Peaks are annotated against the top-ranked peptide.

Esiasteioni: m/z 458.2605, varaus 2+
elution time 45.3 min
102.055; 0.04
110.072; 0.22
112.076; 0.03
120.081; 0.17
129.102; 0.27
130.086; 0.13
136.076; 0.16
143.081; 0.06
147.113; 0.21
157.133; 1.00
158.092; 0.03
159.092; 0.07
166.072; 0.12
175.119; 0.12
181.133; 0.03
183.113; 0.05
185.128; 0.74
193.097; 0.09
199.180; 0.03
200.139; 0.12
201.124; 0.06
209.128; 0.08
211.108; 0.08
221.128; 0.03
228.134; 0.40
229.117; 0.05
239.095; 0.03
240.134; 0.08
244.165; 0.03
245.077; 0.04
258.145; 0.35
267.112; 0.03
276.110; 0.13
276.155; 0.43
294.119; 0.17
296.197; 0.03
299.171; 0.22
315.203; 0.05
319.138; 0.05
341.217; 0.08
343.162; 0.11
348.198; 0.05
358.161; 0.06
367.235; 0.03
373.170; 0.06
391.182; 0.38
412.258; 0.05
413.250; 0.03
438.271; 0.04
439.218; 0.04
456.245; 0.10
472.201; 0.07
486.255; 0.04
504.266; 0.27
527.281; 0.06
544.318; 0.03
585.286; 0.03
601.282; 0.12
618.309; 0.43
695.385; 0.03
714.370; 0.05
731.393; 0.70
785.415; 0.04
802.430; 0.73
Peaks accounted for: 147.113 (y1+ +K), 276.155 (y2+ +E), 391.182 (y3+ +D), 504.266 (y4+ +L), 618.309 (y5+ +N), 731.393 (y6+ +L), 802.430 (y7+ +A), 185.128 (b2+ +IA), 412.258 (b4+ +LN), 129.102 (y1-H2O+), 130.086 (y1-NH3+), 258.145 (y2-H2O+), 373.170 (y3-H2O+), 486.255 (y4-H2O+), 601.282 (y5-NH3+), 714.370 (y6-NH3+), 157.133 (a2+), 200.139 (int. LN-CO), 201.124 (int. LD-CO), 228.134 (int. LN), 229.117 (int. LD), 245.077 (int. DE), 299.171 (int. ALN), 341.217 (int. LNL), 343.162 (int. NLD), 358.161 (int. LDE), 456.245 (int. LNLD), 472.201 (int. NLDE), 102.055 (E immonium)
Sequences that fit:
  IALNLDEK (firm)
Molecular formula: C40H70N10O14; Precursor error: -0.9 ppm; Matched intensity: 75%; Cleavages seen: 7 of 7; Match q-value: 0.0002; Neutral mass: 914.506 Da; Residues whose order the peaks leave open: none

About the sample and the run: Sample species: Drosophila melanogaster. The proteins had been digested by trypsin. Fragmentation: HCD; instrument: Q Exactive.